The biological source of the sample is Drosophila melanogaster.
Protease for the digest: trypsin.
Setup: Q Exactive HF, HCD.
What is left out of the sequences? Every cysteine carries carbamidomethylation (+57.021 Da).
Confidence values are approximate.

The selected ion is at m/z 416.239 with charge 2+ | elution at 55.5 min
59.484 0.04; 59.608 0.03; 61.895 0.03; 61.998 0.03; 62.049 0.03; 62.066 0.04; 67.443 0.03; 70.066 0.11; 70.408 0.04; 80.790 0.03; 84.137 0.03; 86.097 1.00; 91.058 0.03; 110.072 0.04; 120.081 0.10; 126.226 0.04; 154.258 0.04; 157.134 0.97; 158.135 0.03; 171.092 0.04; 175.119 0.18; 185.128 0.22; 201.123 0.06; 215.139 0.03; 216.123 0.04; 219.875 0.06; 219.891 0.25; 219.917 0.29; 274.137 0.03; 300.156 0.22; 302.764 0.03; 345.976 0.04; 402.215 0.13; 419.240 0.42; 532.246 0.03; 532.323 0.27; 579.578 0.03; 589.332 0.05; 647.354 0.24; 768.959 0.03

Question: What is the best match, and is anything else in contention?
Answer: ALDIPFR
ID confidence: probable
Alternatives: none found

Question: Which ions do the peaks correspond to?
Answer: 70.066 [imm(P)] | 86.097 [imm(L/I)] | 120.081 [imm(F)] | 157.134 [a2] | 158.135 [a2 13C] | 175.119 [y1] | 185.128 [b2] | 300.156 [b3] | 402.215 [y3-NH3] | 419.240 [y3] | 532.323 [y4] | 647.354 [y5]

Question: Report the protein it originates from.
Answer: Serine--tRNA synthetase-like protein Slimp (Slimp, Q95T19), residues 348 to 354.

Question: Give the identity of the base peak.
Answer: mz=86.097; ion=imm(L/I); description=the immonium ion of leucine or isoleucine

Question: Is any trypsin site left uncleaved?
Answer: Count: 0.

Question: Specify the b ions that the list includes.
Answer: b2 and b3.